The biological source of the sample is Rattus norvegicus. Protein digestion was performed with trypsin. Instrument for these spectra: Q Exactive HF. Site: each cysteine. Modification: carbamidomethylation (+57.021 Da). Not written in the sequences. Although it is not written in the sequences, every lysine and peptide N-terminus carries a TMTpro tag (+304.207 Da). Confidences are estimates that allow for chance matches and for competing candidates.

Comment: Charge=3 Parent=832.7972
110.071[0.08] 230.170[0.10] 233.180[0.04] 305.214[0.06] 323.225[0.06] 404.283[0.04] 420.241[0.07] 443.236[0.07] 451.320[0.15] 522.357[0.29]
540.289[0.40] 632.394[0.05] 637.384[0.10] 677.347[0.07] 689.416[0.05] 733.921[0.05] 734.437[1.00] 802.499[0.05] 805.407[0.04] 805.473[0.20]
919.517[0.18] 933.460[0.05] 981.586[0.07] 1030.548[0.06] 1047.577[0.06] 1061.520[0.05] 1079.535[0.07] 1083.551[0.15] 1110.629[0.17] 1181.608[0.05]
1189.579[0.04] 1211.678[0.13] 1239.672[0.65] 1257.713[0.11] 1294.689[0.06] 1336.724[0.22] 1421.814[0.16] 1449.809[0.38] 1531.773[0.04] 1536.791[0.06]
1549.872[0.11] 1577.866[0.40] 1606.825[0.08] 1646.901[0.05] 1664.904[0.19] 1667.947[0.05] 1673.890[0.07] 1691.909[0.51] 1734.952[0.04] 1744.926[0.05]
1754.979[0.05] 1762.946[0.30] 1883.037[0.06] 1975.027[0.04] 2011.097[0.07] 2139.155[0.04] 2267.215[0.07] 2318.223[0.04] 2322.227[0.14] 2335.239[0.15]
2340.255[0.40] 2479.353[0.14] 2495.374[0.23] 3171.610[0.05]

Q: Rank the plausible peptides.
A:
1. DKEEEPLQNAPDAK [99%]

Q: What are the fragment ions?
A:
451.320 → y1
522.357 → y2
637.384 → y3
734.437 → y4
805.473 → y5
919.517 → y6
1047.577 → y7
1257.713 → y9
420.241 → b1
981.586 → b3
1110.629 → b4
1239.672 → b5
1336.724 → b6
1449.809 → b7
1577.866 → b8
1691.909 → b9
1762.946 → b10
1975.027 → b12
1030.548 → y7-NH3
1673.890 → b9-H2O
1744.926 → b10-H2O
1211.678 → a5
1421.814 → a7
1549.872 → a8
1734.952 → a10
305.214 → cleaved tag

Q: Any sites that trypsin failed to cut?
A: 1 found, after K2.

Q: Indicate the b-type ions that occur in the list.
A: b1, b3, b4, b5, b6, b7, b8, b9, b10 and b12.